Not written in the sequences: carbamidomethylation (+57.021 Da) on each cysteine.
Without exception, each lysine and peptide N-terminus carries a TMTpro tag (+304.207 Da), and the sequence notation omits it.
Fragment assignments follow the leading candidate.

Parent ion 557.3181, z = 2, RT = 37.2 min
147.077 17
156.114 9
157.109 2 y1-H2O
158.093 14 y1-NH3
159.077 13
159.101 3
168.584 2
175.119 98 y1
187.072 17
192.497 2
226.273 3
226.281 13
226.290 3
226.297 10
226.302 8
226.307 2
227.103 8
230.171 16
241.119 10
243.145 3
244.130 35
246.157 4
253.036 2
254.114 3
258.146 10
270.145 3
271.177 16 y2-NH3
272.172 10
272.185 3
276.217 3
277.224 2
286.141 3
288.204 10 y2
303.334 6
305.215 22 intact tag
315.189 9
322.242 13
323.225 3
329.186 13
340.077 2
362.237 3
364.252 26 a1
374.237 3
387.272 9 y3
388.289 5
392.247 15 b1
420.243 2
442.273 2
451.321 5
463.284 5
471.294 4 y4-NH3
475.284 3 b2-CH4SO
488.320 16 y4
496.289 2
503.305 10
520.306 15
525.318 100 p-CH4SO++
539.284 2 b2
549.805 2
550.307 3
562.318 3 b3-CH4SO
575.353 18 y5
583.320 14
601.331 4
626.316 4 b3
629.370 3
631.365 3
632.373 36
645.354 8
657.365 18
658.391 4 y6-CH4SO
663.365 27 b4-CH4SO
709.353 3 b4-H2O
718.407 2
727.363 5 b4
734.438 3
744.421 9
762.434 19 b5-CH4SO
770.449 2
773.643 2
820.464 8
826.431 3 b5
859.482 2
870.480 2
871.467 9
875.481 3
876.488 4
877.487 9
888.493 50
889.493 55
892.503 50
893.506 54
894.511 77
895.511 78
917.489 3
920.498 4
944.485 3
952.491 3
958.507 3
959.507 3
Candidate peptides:
1. SM[Oxidation]STVIR, 99%
Mods: oxidation on M2 | Error: +2.9 ppm | Intensity explained: 33% | Residues the ladder does not order: none

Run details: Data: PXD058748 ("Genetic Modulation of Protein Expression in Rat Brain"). Species sampled: Rattus norvegicus. Experimental condition: material: whole brain. Protease for the digest: trypsin. Tandem mass spectra were obtained on Orbitrap Fusion by means of HCD fragmentation.